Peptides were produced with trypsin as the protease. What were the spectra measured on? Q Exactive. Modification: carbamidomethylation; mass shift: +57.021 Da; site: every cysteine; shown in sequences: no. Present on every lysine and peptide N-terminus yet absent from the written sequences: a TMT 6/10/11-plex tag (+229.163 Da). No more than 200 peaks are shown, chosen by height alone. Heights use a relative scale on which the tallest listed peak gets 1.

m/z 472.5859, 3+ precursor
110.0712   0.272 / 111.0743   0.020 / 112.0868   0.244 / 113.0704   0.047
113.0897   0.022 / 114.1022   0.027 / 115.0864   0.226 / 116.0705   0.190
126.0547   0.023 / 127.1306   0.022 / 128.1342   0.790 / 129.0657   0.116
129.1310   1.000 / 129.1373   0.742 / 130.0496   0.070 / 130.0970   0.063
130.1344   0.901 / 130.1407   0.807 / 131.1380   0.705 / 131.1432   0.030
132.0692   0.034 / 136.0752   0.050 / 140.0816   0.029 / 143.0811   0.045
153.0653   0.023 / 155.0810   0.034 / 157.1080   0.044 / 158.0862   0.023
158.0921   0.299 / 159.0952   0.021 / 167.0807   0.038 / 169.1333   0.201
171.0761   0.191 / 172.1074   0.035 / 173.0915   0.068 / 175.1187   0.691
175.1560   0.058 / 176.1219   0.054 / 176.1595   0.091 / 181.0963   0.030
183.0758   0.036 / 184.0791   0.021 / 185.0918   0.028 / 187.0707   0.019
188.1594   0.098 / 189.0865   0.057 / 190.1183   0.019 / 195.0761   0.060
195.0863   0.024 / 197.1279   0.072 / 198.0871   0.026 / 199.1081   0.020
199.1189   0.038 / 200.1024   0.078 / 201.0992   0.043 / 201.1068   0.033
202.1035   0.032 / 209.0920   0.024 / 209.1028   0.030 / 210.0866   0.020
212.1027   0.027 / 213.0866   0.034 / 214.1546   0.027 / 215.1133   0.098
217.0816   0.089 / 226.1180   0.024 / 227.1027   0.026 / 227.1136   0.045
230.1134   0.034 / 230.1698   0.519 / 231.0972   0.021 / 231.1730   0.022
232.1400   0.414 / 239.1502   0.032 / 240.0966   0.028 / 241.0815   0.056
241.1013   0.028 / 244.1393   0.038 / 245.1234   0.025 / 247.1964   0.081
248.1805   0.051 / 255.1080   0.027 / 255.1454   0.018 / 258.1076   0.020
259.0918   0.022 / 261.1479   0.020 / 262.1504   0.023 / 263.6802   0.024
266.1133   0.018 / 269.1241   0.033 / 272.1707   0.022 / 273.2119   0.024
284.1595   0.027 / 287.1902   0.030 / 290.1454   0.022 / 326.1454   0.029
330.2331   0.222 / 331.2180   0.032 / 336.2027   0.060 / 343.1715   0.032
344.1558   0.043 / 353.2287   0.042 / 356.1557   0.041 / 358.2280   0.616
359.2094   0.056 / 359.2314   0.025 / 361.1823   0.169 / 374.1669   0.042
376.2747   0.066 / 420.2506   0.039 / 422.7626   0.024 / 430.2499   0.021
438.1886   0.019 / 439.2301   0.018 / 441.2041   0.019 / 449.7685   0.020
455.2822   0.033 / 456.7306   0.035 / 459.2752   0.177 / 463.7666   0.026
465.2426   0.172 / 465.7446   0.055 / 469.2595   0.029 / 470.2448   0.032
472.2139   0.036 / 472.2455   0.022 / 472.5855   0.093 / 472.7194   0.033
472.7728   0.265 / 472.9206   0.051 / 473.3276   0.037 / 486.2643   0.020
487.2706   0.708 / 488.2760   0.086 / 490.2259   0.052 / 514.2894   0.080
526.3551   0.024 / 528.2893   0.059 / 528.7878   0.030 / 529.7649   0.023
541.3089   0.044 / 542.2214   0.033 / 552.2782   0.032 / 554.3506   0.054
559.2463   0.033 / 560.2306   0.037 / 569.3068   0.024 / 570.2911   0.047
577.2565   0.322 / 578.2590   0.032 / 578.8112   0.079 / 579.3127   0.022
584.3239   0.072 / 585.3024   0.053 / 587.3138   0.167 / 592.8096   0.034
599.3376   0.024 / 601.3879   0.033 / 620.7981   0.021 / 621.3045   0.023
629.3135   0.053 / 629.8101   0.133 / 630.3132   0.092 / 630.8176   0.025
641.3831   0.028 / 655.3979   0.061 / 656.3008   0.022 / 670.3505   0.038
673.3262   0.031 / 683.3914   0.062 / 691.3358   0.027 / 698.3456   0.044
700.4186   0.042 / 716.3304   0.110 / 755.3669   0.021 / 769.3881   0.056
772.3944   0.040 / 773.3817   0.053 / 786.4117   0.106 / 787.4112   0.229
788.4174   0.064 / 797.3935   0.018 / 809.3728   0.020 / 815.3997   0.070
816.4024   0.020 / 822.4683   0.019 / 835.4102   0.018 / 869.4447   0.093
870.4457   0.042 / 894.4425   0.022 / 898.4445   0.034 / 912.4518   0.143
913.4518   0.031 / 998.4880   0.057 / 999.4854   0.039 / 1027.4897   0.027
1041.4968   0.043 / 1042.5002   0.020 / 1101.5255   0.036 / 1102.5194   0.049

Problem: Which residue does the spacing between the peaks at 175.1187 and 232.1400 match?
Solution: Here the gap is 57.0213, a match for glycine (G) with its residue mass of 57.0215.

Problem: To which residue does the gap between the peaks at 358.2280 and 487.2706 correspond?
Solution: The residue mass of glutamate (E) is 129.0426, which matches the gap of 129.0426.

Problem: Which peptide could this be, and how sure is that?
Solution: QEPVRSEEGR
Confidence in the match: almost certain

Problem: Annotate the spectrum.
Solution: 175.1187 (y1), 232.1400 (y2), 361.1823 (y3), 181.0963 (y3++), 490.2259 (y4), 577.2565 (y5), 465.2426 (y8++), 529.7649 (y9++), 358.2280 (b1), 487.2706 (b2), 584.3239 (b3), 683.3914 (b4), 420.2506 (b5++), 463.7666 (b6++), 528.2893 (b7++), 592.8096 (b8++), 157.1080 (y1-H2O), 158.0921 (y1-NH3), 215.1133 (y2-NH3), 343.1715 (y3-H2O), 344.1558 (y3-NH3), 472.2139 (y4-H2O), 559.2463 (y5-H2O), 560.2306 (y5-NH3), 716.3304 (y6-NH3), 815.3997 (y7-NH3), 912.4518 (y8-NH3), 456.7306 (y8-NH3++), 1041.4968 (y9-NH3), 469.2595 (b2-H2O), 470.2448 (b2-NH3), 822.4683 (b5-NH3), 330.2331 (a1), 459.2752 (a2), 655.3979 (a4), 472.5855 (p+++), 169.1333 (int(PV-CO)), 187.0707 (int(EG)), 189.0865 (int(SE-CO)), 197.1279 (int(PV)), 199.1081 (int(EP-CO)), 209.0920 (int(EP-H2O)), 217.0816 (int(SE)), 227.1027 (int(EP)), 231.0972 (int(EE-CO)), 241.0815 (int(EE-H2O)), 244.1393 (int(RS)), 259.0918 (int(EE)), 353.2287 (int(PVR)), 569.3068 (int(PVRSE)), 698.3456 (int(PVRSEE)), 112.0868 (Imm-R-NH3), 230.1698 (whole tag), 127.1306 (tag reporter), 128.1342 (tag reporter), 129.1310 (tag reporter), 129.1373 (tag reporter), 130.1344 (tag reporter), 130.1407 (tag reporter), 131.1380 (tag reporter), 131.1432 (tag reporter), 113.0897 (Imm-R-NH3 isotope), 159.0952 (y1-NH3 isotope), 176.1219 (y1 isotope), 231.1730 (whole tag isotope), 359.2314 (b1 isotope), 465.7446 (y8++ isotope), 472.9206 (p+++ isotope), 488.2760 (b2 isotope), 528.7878 (b7++ isotope), 578.2590 (y5 isotope), 816.4024 (y7-NH3 isotope), 913.4518 (y8-NH3 isotope), 1042.5002 (y9-NH3 isotope)

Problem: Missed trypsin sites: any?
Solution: Missed cleavages: 1; C-terminal to R5.

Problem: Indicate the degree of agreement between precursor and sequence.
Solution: The calculated m/z comes out at 472.5862, for an error of -0.6 ppm.